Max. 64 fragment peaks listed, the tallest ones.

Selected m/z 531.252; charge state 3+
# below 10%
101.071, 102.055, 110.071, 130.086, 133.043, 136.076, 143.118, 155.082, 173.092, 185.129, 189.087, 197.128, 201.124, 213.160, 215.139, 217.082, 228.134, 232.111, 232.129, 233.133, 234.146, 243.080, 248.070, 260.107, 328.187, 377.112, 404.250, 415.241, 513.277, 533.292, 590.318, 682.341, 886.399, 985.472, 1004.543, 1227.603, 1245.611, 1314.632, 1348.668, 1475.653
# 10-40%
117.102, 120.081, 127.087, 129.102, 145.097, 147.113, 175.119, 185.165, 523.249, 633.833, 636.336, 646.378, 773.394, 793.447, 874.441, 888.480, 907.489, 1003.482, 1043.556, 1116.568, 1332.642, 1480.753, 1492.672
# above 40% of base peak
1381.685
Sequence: VC[Carbamidomethyl]SELETHLGFGDK (prob. 99%)
PTMs: carbamidomethylation on C2; Calculated monoisotopic mass: 1590.7348 Da; Explained intensity: 37%; Bond coverage: 10 of 13; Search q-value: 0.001
Assignments: y12 1332.642 | y13 1492.672 | y10 1116.568 | y8 874.441 | y1 147.113 | y9 1003.482 | y1-H2O 129.102 | imm(F) 120.081 | y6 636.336 | y5 523.249 | y7 773.394 | b2 260.107 | y11 1245.611 | y13-NH3 1475.653 | imm(H) 110.071 | y1-NH3 130.086 | a2 232.111 | int(C[Carbamidomethyl]SE) 377.112 | imm(C(cam)) 133.043 | y11-H2O 1227.603 | y12-H2O 1314.632 | imm(E) 102.055 | y9-H2O 985.472

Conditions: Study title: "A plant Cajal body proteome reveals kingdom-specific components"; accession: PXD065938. The analysed material came from Nicotiana benthamiana. Recorded for this sample: material: leaf nuclear fractions and isolated Cajal bodies; extract: fluorescence-activated sorted nuclei and particles, crosslink reversed; method: label-free, Orbitrap Exploris 480, top20 HCD; pooled peak list. Proteins were subjected to digestion with trypsin. Fragment m/z values are singly charged equivalents where a charge could be assigned, and as recorded otherwise.